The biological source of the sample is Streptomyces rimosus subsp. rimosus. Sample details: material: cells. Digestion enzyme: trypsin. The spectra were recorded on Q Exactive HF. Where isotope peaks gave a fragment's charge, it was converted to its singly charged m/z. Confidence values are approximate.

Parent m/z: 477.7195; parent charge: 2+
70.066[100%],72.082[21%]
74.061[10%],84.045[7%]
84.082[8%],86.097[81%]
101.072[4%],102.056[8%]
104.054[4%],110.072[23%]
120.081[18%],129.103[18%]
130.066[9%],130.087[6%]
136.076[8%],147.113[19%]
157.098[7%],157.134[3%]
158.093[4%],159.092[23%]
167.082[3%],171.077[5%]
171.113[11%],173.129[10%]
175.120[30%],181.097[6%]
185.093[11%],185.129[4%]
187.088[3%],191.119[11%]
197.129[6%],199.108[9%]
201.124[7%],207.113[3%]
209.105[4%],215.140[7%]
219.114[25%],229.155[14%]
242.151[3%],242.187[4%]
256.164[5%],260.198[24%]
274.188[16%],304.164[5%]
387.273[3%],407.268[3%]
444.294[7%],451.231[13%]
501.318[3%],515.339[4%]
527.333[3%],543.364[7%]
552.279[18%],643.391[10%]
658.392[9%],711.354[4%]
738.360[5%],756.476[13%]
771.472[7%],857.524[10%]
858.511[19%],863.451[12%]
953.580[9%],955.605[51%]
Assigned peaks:
y1	175.120
y2	304.164
y3	451.231
y4	552.279
y5	738.360
y1-NH3	158.093
a1	102.056
imm T	74.061
imm E-H2O	84.045
imm F	120.081
imm W	159.092
Top hit: ESWTFER
How sure: 99%
Alternatives: none found
Modifications: none
Theoretical neutral mass: 953.4243 Da
Protein: Glutamate dehydrogenase (gdhA, A0ABY3YYN8)
Residues: 403-409
Organism: Streptomyces rimosus
Order taken from the database: E1-S2